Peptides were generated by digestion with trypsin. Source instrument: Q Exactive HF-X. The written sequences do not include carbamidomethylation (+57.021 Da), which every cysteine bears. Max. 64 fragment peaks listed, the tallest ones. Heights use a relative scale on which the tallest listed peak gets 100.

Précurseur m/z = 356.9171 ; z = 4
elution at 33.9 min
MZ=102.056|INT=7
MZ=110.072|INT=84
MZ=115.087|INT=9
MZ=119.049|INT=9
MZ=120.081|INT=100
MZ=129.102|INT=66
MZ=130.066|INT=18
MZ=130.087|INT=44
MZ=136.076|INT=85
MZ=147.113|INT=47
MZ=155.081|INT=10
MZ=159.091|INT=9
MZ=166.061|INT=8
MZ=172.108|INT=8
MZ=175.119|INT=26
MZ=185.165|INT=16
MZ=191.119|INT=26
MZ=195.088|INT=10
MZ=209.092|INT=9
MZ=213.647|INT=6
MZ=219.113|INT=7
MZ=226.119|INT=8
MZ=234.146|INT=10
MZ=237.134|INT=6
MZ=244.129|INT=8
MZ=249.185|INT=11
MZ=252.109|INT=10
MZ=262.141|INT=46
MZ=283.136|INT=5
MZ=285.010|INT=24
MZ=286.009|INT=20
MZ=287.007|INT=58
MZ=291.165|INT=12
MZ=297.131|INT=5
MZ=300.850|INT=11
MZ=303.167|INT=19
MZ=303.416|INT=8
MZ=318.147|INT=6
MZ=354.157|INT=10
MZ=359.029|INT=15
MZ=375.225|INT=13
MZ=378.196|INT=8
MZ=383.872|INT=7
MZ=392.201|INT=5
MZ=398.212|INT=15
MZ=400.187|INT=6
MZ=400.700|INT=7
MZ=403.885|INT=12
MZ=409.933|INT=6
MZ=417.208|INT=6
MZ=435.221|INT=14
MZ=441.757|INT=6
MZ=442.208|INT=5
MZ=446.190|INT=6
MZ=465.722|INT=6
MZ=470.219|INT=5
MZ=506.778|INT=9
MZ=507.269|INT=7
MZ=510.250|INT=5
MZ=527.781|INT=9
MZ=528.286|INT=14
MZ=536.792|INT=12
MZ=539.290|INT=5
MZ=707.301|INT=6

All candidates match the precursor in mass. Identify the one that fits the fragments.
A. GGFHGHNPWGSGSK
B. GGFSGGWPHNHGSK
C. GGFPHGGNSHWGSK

Best fit: A
Matched b and y fragment ions: 8 for A, 4 for B and 3 for C.

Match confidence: confident, 99%
Fragment annotation:
* 120.081 = immonium F
* 110.072 = immonium H
* 129.102 = y(1)-H2O
* 147.113 = y(1)
* 130.087 = y(1)-NH3
* 435.221 = y(5)
* 291.165 = y(3)
* 354.157 = b(7)^2
* 234.146 = y(2)
* 159.091 = immonium W
* 378.196 = y(4)
* 707.301 = b(7)
* 417.208 = y(5)-H2O
* 446.190 = int. HGHN
* 297.131 = b(6)^2